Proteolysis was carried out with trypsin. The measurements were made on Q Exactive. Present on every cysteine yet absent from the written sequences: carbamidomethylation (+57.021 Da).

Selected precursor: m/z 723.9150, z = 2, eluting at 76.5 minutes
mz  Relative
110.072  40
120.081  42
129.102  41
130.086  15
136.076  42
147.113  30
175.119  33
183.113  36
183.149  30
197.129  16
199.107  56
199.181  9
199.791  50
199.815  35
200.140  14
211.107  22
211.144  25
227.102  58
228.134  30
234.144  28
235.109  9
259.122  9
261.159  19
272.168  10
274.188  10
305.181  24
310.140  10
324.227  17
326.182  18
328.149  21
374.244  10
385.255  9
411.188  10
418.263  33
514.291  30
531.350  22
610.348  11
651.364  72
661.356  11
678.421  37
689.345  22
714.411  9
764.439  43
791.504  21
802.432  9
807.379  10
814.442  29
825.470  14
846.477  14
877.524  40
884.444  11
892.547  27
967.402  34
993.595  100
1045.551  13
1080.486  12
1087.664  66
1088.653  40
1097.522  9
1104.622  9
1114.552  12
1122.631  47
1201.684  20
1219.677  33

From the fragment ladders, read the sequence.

The neutral mass of the precursor (m/z 723.9150, 2+) is 1445.815 Da.

Take water plus a proton (19.018) as the start and read the y series from the C-terminus:
y1 147.113: +128.095 = K
y2 234.144: +87.031 = S
y3 305.181: +71.037 = A
y4 418.263: +113.082 = L/I
y5 531.350: +113.087 = L/I
y6 678.421: +147.071 = F
y7 791.504: +113.083 = L/I
y8 892.547: +101.043 = T
y9 993.595: +101.048 = T
y10 1122.631: +129.036 = E
From the end of the y ladder to the whole peptide (MH+): 324.19 = a gap of unknown composition

Putting the steps together: [gap 324.19]ETTLFLLASK. This is not a full sequence. L is written for L/I.

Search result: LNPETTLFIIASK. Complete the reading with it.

LNP accounts for the 324.19 gap (calc. 324.180).
Peptide mass: 1445.813 Da (calculated).

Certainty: very strong
Assignments: y9 = 993.595, y10 = 1122.631, immonium F = 120.081, y1-H2O = 129.102, y6 = 678.421, y4 = 418.263, b2 = 228.134, y1 = 147.113, y2 = 234.144, y8 = 892.547, y3 = 305.181, y5 = 531.350, int(PETTLF) = 689.345, b2-NH3 = 211.107, y7 = 791.504, int(PET) = 328.149, y11-H2O = 1201.684, y1-NH3 = 130.086, a2 = 200.140, y11^2+ = 610.348, int(LFI) = 374.244, int(PET-H2O) = 310.140, y10-H2O = 1104.622
Looks chimeric with: AAVNAGHADCIPILLHEIPR (3+), giving y1 = 175.119, y3 = 385.255, y6 = 764.439, y7 = 877.524, b10 = 967.402, b11 = 1080.486, y9 = 1087.664